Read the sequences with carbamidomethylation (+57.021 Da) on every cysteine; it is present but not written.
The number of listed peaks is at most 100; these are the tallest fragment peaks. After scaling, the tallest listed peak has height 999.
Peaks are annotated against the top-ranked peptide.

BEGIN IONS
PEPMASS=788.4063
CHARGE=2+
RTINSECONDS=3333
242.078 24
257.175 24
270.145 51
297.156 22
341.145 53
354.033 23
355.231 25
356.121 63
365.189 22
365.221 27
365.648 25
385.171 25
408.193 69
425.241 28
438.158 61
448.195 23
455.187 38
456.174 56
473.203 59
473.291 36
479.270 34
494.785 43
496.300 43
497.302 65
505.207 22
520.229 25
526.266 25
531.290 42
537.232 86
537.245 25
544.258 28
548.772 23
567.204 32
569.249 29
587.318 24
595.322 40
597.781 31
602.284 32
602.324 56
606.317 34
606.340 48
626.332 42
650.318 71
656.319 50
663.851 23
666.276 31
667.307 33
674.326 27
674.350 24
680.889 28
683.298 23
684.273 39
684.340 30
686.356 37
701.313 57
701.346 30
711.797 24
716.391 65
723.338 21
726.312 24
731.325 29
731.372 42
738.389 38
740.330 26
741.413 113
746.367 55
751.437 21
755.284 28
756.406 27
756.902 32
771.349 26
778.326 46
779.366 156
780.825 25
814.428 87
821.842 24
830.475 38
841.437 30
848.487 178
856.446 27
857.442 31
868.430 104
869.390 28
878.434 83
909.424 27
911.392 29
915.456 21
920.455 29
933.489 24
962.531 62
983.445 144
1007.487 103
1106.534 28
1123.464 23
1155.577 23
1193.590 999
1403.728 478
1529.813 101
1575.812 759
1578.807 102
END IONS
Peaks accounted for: 473.291 [y4]; 602.324 [y5]; 731.372 [y6]; 868.430 [y7]; 983.445 [y8]; 548.772 [y9²⁺]; 1193.590 [y10]; 1403.728 [y12]; 270.145 [b3]; 701.346 [b13²⁺]; 365.221 [b4-H2O]; 1575.812 [prec]
Candidate sequences:
* TAPIPLDHEELGQR, 0.99
Modifications: none | Formula: C68H110N20O23 | Precursor mass error: -4.6 ppm | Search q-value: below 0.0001 | From protein: DNA-directed RNA polymerase II subunit RPB2 (rpb2, Q02061) | Protein positions: 904-917 | Taxon: Schizosaccharomyces pombe

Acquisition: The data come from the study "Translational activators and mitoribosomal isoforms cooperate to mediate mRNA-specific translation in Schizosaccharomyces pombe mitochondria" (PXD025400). Organism(s): Schizosaccharomyces pombe 927. Sample conditions: material: mitochondria; extract: anti-cMyc immunoprecipitate. The protease used was trypsin. The experiment used timsTOF Pro as its mass spectrometer.